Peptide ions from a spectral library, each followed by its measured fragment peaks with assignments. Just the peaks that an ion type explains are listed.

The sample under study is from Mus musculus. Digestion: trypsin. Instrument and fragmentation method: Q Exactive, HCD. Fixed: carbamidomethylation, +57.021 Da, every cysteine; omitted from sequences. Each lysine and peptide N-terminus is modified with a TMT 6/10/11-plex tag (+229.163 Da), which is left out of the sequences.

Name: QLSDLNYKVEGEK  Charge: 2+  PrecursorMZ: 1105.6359
230.1702 999 cleaved tag
330.2341 215 a1
358.2286 514 b1
376.2756 346 y1
443.3191 85 a2
471.3108 169 b2
558.3452 121 b3
562.3403 293 y3
673.3708 524 b4
691.3830 99 y4
710.9149 24 b8(2+)
711.4143 29 b8(2+)+i
769.4517 90 y9(2+)
769.9525 108 y9(2+)+i
786.4565 84 b5
790.4515 44 y5
900.4988 157 b6
918.5024 50 y12-17(2+)
1063.5559 32 b7
1537.8976 49 y9
1538.8967 51 y9+i
Confidence: 99%

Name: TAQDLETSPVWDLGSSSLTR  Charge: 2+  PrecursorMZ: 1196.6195
112.0873 28 imm(R-17)
158.0923 85 y1-17
159.0917 67 imm(W)
175.1192 237 y1
201.1238 26 int SL
215.1391 23 int LT
230.1704 739 cleaved tag
259.1405 25 y2-17
303.2233 171 a1
331.2181 299 b1
374.2602 134 a2
384.2455 32 b2-18
402.2555 257 b2
476.2825 29 y4
498.2340 31 int PVWD
502.3192 82 a3
530.3147 188 b3
563.3171 26 y5
627.3318 26 b4-18
645.3409 999 b4
707.3683 78 y7
758.4254 146 b5
802.4456 23 y8-18
820.4532 538 y8
859.4691 70 a6
887.4671 198 b6
935.4779 74 y9
970.4989 75 b7-18
988.5123 34 b7
1057.5353 70 b8-18
1075.5459 111 b8
1271.6727 28 b10
1317.6724 95 y12
1404.7021 23 y13
1747.8782 38 y16
Confidence: 99%